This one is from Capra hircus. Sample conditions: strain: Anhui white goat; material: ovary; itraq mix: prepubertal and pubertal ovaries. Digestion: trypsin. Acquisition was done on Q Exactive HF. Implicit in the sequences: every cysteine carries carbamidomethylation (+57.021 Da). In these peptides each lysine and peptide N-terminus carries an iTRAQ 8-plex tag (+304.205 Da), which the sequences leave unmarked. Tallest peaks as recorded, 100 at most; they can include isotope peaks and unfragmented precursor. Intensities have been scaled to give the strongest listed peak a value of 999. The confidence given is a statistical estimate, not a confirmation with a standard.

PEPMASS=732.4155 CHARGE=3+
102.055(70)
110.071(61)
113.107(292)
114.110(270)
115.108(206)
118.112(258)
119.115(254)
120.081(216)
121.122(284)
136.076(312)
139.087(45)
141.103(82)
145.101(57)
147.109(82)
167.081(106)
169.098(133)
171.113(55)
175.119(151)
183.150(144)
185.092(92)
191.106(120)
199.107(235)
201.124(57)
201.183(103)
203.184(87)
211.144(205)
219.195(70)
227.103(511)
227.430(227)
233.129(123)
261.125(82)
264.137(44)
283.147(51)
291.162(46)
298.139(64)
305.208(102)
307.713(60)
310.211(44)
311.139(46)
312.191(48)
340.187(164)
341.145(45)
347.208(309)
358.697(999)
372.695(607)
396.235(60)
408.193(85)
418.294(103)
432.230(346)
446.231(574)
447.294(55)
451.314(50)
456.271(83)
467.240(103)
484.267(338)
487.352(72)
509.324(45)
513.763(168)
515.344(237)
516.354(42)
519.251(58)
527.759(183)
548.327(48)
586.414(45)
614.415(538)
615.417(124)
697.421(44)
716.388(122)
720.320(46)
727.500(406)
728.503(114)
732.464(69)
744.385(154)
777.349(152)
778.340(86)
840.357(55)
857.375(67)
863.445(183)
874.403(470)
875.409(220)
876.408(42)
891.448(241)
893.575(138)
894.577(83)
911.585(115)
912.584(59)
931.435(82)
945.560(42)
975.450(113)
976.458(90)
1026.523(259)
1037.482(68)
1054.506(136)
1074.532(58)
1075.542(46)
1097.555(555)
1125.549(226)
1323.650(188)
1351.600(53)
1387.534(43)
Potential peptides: {"PLVLPSPLVTPGSNSQER": "99%"}
Chemical formula: C90[13C]7H163N26[15N]O30
Mass error: -0.8 ppm
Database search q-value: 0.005
Ions assigned:
614.415,b3
874.403,y8
727.500,b4
113.107,reporter ion
121.122,reporter ion
114.110,reporter ion
118.112,reporter ion
119.115,reporter ion
515.344,b2
875.409,y8 M+1
115.108,reporter ion
777.349,y7
175.119,y1
893.575,b6-H2O
615.417,b3 M+1
911.585,b6
728.503,b4 M+1
975.450,y9
976.458,y9 M+1
894.577,b6-H2O M+1
487.352,a2
102.055,immonium E
857.375,y8-NH3
912.584,b6 M+1
1074.532,y10
519.251,y4
1075.542,y10 M+1
720.320,y6
586.414,a3
310.211,internal VLP
876.408,y8 M+2